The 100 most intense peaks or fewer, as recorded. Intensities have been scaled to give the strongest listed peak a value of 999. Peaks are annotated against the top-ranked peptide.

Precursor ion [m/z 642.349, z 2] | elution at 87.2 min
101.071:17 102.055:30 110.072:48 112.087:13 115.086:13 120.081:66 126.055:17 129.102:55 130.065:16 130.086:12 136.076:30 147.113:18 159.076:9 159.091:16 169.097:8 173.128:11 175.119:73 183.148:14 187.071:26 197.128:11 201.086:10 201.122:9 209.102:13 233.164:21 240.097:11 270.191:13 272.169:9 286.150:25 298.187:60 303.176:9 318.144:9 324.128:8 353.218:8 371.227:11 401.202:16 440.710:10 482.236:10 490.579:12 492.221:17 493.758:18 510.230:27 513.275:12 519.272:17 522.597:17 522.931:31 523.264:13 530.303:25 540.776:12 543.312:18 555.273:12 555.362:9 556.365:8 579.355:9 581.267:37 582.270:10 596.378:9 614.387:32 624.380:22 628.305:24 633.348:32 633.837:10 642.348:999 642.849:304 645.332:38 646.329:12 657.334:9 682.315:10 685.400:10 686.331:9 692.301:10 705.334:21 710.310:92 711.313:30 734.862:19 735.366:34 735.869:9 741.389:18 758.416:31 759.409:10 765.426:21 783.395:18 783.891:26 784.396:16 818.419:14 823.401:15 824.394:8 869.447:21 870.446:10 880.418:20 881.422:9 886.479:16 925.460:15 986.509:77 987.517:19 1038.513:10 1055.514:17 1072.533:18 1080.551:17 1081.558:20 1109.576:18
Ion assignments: 102.06 immonium E, 112.09 immonium R-17, 175.12 y1, 270.19 a2, 298.19 b2, 401.20 y7-17^2+, 493.76 y9^2+, 519.27 y4, 633.35 precursor-18^2+, 633.84 precursor-17^2+, 642.35 precursor^2+, 642.85 precursor^2+ 13C, 705.33 y6, 765.43 b7, 818.42 y7, 925.46 b8, 986.51 y9, 987.52 y9 13C, 1109.58 b10
Possible identities:
  [Formyl]-LRPALGEC[Carbamidomethyl]LAR	toss-up

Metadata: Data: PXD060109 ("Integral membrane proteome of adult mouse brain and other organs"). In terms of species, the sample is from Mus musculus. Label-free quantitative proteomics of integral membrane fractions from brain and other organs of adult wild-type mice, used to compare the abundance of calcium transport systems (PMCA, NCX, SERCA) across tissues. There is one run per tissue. Sample details: genotype: wild type; material: skeletal muscle; extract: integral membrane fraction (carbonate-extracted); time: adult. The peptides come from proteins digested with trypsin.